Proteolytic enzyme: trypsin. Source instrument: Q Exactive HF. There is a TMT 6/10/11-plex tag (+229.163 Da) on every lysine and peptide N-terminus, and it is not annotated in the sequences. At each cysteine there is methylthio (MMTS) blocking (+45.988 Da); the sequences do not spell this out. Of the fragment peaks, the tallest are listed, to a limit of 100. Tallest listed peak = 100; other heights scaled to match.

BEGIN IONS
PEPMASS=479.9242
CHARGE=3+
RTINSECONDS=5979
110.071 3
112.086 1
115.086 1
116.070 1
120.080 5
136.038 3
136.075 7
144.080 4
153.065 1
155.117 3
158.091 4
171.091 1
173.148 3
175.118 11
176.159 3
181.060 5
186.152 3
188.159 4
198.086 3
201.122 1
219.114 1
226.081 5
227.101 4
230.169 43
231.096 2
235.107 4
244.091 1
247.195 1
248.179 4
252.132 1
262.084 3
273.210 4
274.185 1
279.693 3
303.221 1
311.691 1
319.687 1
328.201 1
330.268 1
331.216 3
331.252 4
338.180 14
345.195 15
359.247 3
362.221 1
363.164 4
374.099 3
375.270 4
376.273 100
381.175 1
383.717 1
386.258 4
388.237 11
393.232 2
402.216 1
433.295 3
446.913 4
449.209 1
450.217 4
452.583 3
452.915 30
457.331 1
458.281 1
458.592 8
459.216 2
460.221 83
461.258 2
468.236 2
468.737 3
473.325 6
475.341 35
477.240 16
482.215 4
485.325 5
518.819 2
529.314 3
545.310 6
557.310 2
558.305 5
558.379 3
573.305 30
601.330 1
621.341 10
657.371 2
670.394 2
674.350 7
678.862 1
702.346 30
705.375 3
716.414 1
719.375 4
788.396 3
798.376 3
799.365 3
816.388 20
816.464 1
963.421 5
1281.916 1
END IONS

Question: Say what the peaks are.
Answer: 376.273 y1, 475.341 y2, 311.691 y3++, 345.195 b1, 460.221 b2, 573.305 b3, 702.346 b4, 816.388 b5, 963.421 b6, 359.247 y1-NH3, 457.331 y2-H2O, 558.379 y3-CH4SO, 279.693 y3-CH4SO++, 798.376 b5-H2O, 799.365 b5-NH3, 545.310 a3, 674.350 a4, 788.396 a5, 458.592 precursor-CH4SO+++, 226.081 internal-EN-H2O, 244.091 internal-EN, 262.084 internal-NM(+15.99), 230.169 tag ion

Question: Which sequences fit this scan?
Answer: DDIENM(+15.99)VK, probability 99%